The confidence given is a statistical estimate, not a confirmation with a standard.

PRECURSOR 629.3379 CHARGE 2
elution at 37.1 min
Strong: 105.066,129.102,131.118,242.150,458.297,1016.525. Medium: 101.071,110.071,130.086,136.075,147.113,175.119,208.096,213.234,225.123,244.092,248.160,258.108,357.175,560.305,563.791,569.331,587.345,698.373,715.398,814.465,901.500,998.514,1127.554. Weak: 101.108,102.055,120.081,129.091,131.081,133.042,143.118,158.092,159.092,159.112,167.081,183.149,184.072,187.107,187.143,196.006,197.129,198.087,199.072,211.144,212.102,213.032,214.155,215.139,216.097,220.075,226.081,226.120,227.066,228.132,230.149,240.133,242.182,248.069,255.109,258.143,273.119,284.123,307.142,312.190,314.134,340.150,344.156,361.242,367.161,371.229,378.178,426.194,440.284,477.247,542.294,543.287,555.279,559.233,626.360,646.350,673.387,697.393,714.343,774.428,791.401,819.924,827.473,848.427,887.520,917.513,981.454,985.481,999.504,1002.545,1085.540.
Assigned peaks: 147.113 y1; 248.160 y2; 361.242 y3; 458.297 y4; 715.398 y6; 814.465 y7; 901.500 y8; 1016.525 y9; 242.150 b2; 357.175 b3; 129.102 y1-H2O; 130.086 y1-NH3; 230.149 y2-H2O; 440.284 y4-H2O; 569.331 y5-H2O; 697.393 y6-H2O; 698.373 y6-NH3; 998.514 y9-H2O; 999.504 y9-NH3; 1127.554 y10-NH3; 563.791 y10-H2O²⁺; 225.123 b2-NH3; 340.150 b3-NH3; 426.194 b4-H2O; 214.155 a2; 159.112 SV-CO internal; 183.149 PL-CO internal; 187.107 SV internal; 187.143 LT-CO internal; 197.129 LT-H2O internal; 211.144 PL internal; 215.139 LT internal; 216.097 QD-CO internal; 228.132 VQ internal; 244.092 QD internal; 258.108 QE internal; 312.190 PLT internal; 101.071 Imm-Q; 101.108 Imm-K; 102.055 Imm-E
Candidates, best first:
1) LQDSVQEPLTK (confidence 0.99)
Elemental formula: C54H92N14O20
Precursor mass error: +0.0 ppm
Share of listed intensity explained: 62%
Cleavages seen: 8 of 10
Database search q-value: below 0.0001
Protein's organism: Dreissena polymorpha
Order taken from the database: L1-Q2, Q6-E7

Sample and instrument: The sample was taken from Dreissena polymorpha. The proteins had been digested by trypsin. The data come from Q Exactive.